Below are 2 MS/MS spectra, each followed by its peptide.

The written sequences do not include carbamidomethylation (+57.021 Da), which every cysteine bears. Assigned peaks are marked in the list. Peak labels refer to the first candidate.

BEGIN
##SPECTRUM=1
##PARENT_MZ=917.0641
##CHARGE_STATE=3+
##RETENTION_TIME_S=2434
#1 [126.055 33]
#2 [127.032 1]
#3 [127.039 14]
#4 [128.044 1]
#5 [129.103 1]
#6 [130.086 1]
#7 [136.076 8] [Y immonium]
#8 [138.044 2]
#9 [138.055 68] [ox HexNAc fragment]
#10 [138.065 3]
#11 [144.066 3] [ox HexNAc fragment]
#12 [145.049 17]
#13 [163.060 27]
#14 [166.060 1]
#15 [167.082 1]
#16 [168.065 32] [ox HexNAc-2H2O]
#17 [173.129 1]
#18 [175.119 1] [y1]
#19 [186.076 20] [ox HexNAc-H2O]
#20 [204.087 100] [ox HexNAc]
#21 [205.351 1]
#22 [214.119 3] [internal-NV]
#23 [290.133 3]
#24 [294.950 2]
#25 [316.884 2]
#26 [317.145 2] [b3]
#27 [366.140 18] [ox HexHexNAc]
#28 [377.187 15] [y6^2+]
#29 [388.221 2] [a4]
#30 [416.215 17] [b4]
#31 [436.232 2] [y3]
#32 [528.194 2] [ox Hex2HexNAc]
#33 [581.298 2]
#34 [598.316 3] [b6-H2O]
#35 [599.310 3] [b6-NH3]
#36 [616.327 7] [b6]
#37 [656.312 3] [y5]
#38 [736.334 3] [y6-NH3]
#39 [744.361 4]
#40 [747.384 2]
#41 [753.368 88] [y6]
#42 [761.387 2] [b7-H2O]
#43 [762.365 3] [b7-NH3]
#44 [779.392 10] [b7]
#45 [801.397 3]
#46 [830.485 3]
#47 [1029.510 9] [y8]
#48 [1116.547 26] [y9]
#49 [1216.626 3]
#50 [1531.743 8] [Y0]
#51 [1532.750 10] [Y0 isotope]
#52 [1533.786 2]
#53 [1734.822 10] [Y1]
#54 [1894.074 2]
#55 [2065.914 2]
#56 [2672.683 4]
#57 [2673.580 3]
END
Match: TTN(+1216.42)VSLYPGYNFR as its M+1 isotope, highly likely
Formula: C116H178N20O56
Share of listed intensity explained: 77%
Precursor neutral mass: 2748.170 Da (M+1 peak)

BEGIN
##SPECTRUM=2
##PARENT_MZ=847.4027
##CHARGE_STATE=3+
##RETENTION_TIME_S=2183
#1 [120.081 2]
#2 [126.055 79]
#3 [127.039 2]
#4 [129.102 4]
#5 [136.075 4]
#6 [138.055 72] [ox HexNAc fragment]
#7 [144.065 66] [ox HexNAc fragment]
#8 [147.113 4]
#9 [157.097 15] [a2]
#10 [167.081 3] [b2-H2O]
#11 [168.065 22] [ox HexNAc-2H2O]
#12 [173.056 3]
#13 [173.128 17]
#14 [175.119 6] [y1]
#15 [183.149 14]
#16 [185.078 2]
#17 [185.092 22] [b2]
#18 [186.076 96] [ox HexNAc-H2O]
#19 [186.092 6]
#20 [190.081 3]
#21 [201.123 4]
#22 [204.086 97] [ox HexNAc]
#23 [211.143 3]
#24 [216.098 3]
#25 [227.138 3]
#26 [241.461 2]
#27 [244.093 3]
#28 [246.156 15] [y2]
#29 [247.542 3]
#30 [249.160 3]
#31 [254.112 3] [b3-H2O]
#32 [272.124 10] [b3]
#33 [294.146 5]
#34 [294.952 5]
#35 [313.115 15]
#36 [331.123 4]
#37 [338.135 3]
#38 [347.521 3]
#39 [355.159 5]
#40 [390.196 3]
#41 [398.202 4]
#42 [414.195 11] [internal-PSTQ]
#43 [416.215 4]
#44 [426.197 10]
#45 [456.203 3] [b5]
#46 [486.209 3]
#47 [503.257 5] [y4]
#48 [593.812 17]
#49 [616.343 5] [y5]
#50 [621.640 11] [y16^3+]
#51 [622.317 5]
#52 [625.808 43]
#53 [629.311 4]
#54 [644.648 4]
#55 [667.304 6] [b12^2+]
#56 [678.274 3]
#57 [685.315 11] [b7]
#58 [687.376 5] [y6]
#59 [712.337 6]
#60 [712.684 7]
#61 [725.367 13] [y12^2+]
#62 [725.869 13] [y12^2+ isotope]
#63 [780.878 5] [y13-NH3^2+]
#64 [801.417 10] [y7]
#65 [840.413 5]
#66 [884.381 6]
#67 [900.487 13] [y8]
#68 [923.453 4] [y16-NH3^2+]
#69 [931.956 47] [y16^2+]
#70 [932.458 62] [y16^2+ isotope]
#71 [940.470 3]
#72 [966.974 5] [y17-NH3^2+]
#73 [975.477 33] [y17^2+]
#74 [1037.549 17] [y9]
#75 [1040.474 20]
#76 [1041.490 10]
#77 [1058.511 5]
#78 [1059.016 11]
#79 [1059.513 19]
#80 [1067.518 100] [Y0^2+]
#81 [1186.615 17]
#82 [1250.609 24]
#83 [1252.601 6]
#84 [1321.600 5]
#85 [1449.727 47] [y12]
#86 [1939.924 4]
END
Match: SPSPSTQPWEHVNAIQEAR and O-linked sugar of composition HexNAc2 (+406.159 Da), position not fixed by the fragments, highly likely
Precursor neutral mass: 2539.186 Da

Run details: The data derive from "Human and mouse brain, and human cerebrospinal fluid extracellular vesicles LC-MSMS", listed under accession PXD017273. Species listed for the study: Homo sapiens and Mus musculus. Experimental condition: material: cerebrospinal fluid extracellular vesicles; extract: phosphatidylserine affinity capture (MagCapture), in-gel digestion. For digestion, trypsin was used. Note that the data were acquired on Q Exactive HF with HCD fragmentation.